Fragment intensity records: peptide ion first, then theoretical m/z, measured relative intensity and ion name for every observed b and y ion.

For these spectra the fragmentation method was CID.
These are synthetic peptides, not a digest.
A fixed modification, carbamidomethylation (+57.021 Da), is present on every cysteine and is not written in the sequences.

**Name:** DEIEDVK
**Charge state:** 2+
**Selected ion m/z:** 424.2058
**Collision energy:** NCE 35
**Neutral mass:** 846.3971
ProductMz,rel_int,Annotation
147.1128,0.030,y1
245.0768,0.530,b2
246.1812,0.210,y2
358.1609,0.140,b3
361.2082,0.040,y3
487.2035,0.020,b4
490.2508,0.340,y4
602.2304,0.140,b5
603.3348,1.000,y5
701.2988,0.030,b6
$$$$

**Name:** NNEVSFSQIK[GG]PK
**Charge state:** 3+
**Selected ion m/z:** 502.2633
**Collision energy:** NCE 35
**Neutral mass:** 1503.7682
ProductMz,rel_int,Annotation
147.1128,0.010,y1
229.0931,0.210,b2
244.1656,0.640,y2
300.1974,0.100,y4(2+)
358.1357,0.200,b3
364.2267,0.070,y5(2+)
407.7427,0.180,y6(2+)
457.2041,0.190,b4
481.2769,0.190,y7(2+)
486.3035,1.000,y3
524.7929,0.430,y8(2+)
544.2361,0.090,b5
574.3271,0.600,y9(2+)
599.3875,0.690,y4
631.3122,0.230,b10(2+)
638.8484,0.640,y10(2+)
679.8386,0.040,b11(2+)
691.3046,0.110,b6
695.8699,0.240,y11(2+)
727.4461,0.160,y5
778.3366,0.060,b7
814.4781,0.080,y6
906.3952,0.170,b8
1019.4792,0.030,b9
1048.5786,0.010,y8
$$$$

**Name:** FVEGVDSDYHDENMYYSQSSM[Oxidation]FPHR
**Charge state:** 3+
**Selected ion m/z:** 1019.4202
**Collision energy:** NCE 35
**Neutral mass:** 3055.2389
ProductMz,rel_int,Annotation
312.1779,0.020,y2
376.1867,0.020,b3
409.2306,0.270,y3
433.2082,0.050,b4
439.2029,0.020,y7(2+)
503.2322,0.020,y8(2+)
532.2766,0.090,b5
546.7482,0.080,y9(2+)
556.2991,0.290,y4
628.2798,0.130,y10(2+)
647.3035,0.080,b6
697.2808,0.020,b12(2+)
703.3344,0.120,y5
709.8115,0.110,y11(2+)
734.3356,0.030,b7
754.3022,0.060,b13(2+)
775.3318,0.050,y12(2+)
790.3665,0.320,y6
819.8224,0.100,b14(2+)
832.3532,0.050,y13(2+)
849.3625,0.060,b8
877.3985,0.530,y7
896.8745,0.120,y14(2+)
901.3541,0.080,b15(2+)
954.3880,0.060,y15(2+)
982.8858,0.130,b16(2+)
1005.4571,0.220,y8
1090.4312,0.040,b18(2+)
1092.4891,0.510,y9
1104.4491,0.350,y17(2+)
1133.9471,0.070,b19(2+)
1149.4847,0.070,b10
1161.9625,0.090,y18(2+)
1177.4631,0.020,b20(2+)
1205.4786,0.440,y19(2+)
1250.9808,0.100,b21(2+)
1255.5525,0.360,y10
1262.9921,1.000,y20(2+)
1264.5117,0.440,b11
1312.5262,0.130,y21(2+)
1324.5150,0.140,b22(2+)
1341.0370,0.540,y22(2+)
1373.0414,0.020,b23(2+)
1393.5543,0.070,b12
1405.5583,0.670,y23(2+)
1418.6157,0.140,y11
1441.5709,0.230,b24(2+)
1507.5972,0.050,b13
1549.6562,0.010,y12
1638.6377,0.110,b14
1663.6992,0.020,y13
1792.7418,0.020,y14
1801.7010,0.120,b15
1964.7643,0.070,b16
$$$$

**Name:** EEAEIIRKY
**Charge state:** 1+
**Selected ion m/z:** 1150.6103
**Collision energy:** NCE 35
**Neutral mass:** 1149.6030
ProductMz,rel_int,Annotation
459.1722,0.010,b4
466.2773,0.020,y3
572.2562,0.030,b5
579.3613,0.010,y4
685.3403,0.020,b6
692.4454,0.190,y5
821.4880,0.010,y6
841.4414,0.200,b7
892.5251,0.620,y7
969.5364,1.000,b8
1021.5677,0.250,y8
$$$$

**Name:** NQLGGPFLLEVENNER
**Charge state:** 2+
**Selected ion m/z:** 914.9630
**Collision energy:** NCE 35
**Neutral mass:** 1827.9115
ProductMz,rel_int,Annotation
356.1928,0.182,b3
413.2143,0.091,b4
470.2358,0.182,b5
532.2474,0.273,y4
567.2885,0.091,b6
631.8224,0.091,y10(2+)
661.2900,0.545,y5
680.3488,0.273,y11(2+)
708.8595,0.182,y12(2+)
714.3569,0.273,b7
737.3702,0.273,y13(2+)
760.3584,0.727,y6
793.9123,0.909,y14(2+)
827.4410,0.545,b8
857.9416,0.545,y15(2+)
889.4010,1.000,y7
940.5251,0.182,b9
1002.4850,0.636,y8
1069.5676,0.273,b10
1115.5691,0.273,y9
1168.6361,0.273,b11
1262.6376,0.091,y10
1297.6787,0.182,b12
1359.6903,0.545,y11
1416.7118,0.455,y12
1473.7333,0.909,y13
1586.8173,0.364,y14
1654.8071,0.091,b15
$$$$

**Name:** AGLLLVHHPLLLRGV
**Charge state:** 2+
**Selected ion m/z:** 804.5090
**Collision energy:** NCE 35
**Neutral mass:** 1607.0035
ProductMz,rel_int,Annotation
242.1499,0.020,b3
331.2088,0.030,y3
355.2340,0.100,b4
444.2929,0.080,y4
452.7900,0.030,y8(2+)
468.3181,0.120,b5
469.7822,0.030,b9(2+)
521.3195,0.070,y9(2+)
526.3242,0.010,b10(2+)
557.3770,0.070,y5
567.3865,0.090,b6
570.8536,0.080,y10(2+)
582.8662,0.020,b11(2+)
627.3957,0.080,y11(2+)
670.4610,0.050,y6
683.9377,0.110,y12(2+)
704.4454,0.380,b7
717.4588,0.200,b13(2+)
740.4797,0.050,y13(2+)
745.9695,0.020,b14(2+)
767.5138,1.000,y7
768.9905,0.500,y14(2+)
841.5043,0.460,b8
904.5727,0.770,y8
938.5571,0.010,b9
1041.6316,0.820,y9
1051.6411,0.040,b10
1140.7001,0.270,y10
1164.7252,0.050,b11
1253.7841,0.080,y11
1277.8092,0.040,b12
$$$$

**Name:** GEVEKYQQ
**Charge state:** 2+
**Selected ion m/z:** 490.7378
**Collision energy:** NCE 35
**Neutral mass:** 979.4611
ProductMz,rel_int,Annotation
147.0764,0.120,y1
187.0713,0.350,b2
275.1350,0.060,y2
286.1397,0.280,b3
397.7058,1.000,y6(2+)
415.1823,0.200,b4
417.7032,0.040,b7(2+)
438.1983,0.110,y3
462.2271,0.040,y7(2+)
543.2773,0.080,b5
566.2933,0.250,y4
695.3359,0.800,y5
706.3406,0.130,b6
794.4043,0.630,y6
834.3992,0.650,b7
$$$$

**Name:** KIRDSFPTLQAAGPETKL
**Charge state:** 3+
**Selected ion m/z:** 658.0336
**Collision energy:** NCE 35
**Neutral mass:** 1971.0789
ProductMz,rel_int,Annotation
242.1863,0.043,b2
245.6472,0.074,y4(2+)
260.1969,0.064,y2
294.1736,0.032,y5(2+)
358.2029,0.021,y7(2+)
361.2445,0.128,y3
374.2110,0.032,b6(2+)
393.7214,0.011,y8(2+)
398.2874,0.032,b3
422.7374,0.032,b7(2+)
457.7507,0.064,y9(2+)
473.2613,0.160,b8(2+)
490.2871,0.021,y4
513.3143,0.128,b4
514.2928,0.266,y10(2+)
529.8033,0.596,b9(2+)
564.8166,0.053,y11(2+)
587.3399,0.277,y5
593.8326,0.776,b10(2+)
600.3464,0.074,b5
613.3430,0.404,y12(2+)
629.3511,0.809,b11(2+)
644.3614,0.627,y6
664.8697,0.053,b12(2+)
686.8772,0.032,y13(2+)
693.3804,0.362,b13(2+)
715.3985,0.649,y7
730.3932,0.053,y14(2+)
741.9068,0.043,b14(2+)
747.4148,0.213,b6
786.4356,0.649,y8
787.9067,0.053,y15(2+)
806.4281,0.362,b15(2+)
844.4676,0.043,b7
856.9520,0.883,b16(2+)
865.9572,0.277,y16(2+)
914.4942,0.351,y9
920.9995,1.000,b17(2+)
922.4993,0.904,y17(2+)
945.5153,0.192,b8
1027.5782,0.106,y10
1058.5994,0.138,b9
1128.6259,0.021,y11
1186.6578,0.032,b10
1225.6787,0.021,y12
$$$$

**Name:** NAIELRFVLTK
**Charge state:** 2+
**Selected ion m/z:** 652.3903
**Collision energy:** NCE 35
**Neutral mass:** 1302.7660
ProductMz,rel_int,Annotation
186.0873,0.020,b2
248.1605,0.260,y2
299.1714,0.220,b3
361.2445,0.270,y3
428.2140,0.070,b4
438.7869,0.070,y7(2+)
460.3130,0.060,y4
472.2716,0.040,b8(2+)
503.3082,0.070,y8(2+)
528.8137,0.030,b9(2+)
541.2980,0.010,b5
559.8502,0.540,y9(2+)
579.3375,0.070,b10(2+)
595.3688,0.150,y10(2+)
607.3813,0.100,y5
697.3992,0.160,b6
763.4825,0.150,y6
844.4676,0.140,b7
876.5665,0.360,y7
943.5359,0.750,b8
1005.6091,0.530,y8
1056.6200,1.000,b9
1118.6932,0.170,y9
1157.6677,0.440,b10
$$$$

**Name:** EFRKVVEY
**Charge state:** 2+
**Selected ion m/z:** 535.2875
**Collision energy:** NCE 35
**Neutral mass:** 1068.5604
ProductMz,rel_int,Annotation
182.0812,0.125,y1
311.1237,0.062,y2
380.2292,0.062,b6(2+)
410.1922,0.031,y3
433.2194,0.062,b3
444.7505,0.500,b7(2+)
470.7662,1.000,y7(2+)
561.3143,0.062,b4
660.3828,0.219,b5
759.4512,0.625,b6
793.4567,0.031,y6
888.4938,0.125,b7
$$$$

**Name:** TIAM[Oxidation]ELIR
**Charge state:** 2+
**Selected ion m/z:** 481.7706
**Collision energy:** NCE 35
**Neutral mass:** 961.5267
ProductMz,rel_int,Annotation
175.1190,0.050,y1
215.1390,0.230,b2
286.1761,0.030,b3
288.2030,0.070,y2
374.7047,0.220,y6(2+)
401.2871,0.030,y3
431.2468,0.040,y7(2+)
433.2115,0.030,b4
530.3297,0.060,y4
562.2542,0.020,b5
675.3382,0.030,b6
677.3651,0.080,y5
748.4022,1.000,y6
788.4222,0.030,b7
$$$$